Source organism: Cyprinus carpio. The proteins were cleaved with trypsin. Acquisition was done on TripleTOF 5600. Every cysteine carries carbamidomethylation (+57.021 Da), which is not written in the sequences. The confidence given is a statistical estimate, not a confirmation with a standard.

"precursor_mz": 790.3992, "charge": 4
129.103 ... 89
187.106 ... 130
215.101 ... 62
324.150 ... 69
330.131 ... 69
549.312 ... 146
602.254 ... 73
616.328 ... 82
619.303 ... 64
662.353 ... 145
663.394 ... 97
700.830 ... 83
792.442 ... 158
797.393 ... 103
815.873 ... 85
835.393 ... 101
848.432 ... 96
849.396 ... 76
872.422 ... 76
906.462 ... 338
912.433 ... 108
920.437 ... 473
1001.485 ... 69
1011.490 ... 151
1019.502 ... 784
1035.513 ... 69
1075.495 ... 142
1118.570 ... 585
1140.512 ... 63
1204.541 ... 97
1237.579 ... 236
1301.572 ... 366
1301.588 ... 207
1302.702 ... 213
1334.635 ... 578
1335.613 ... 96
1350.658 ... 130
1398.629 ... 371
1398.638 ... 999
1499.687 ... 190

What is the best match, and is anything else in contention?
ALKSDFEEVVLALLMTPPEYDAFEM[Oxidation]KR
Estimated confidence: confident, 99%

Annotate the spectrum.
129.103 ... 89 ?
187.106 ... 130 ?
215.101 ... 62 ?
324.150 ... 69 ?
330.131 ... 69 ?
549.312 ... 146 ?
602.254 ... 73 ?
616.328 ... 82 b11^2
619.303 ... 64 ?
662.353 ... 145 b6
663.394 ... 97 ?
700.830 ... 83 ?
792.442 ... 158 ?
797.393 ... 103 y6
815.873 ... 85 y13^2
835.393 ... 101 ?
848.432 ... 96 y7-64
849.396 ... 76 ?
872.422 ... 76 y14^2
906.462 ... 338 ?
912.433 ... 108 y7
920.437 ... 473 b8
1001.485 ... 69 b9-18
1011.490 ... 151 y8-64
1019.502 ... 784 b9
1035.513 ... 69 ?
1075.495 ... 142 y8
1118.570 ... 585 b10
1140.512 ... 63 ?
1204.541 ... 97 y9
1237.579 ... 236 ?
1301.572 ... 366 ?
1301.588 ... 207 y10
1302.702 ... 213 b12
1334.635 ... 578 y11-64
1335.613 ... 96 ?
1350.658 ... 130 ?
1398.629 ... 371 ?
1398.638 ... 999 y11
1499.687 ... 190 y12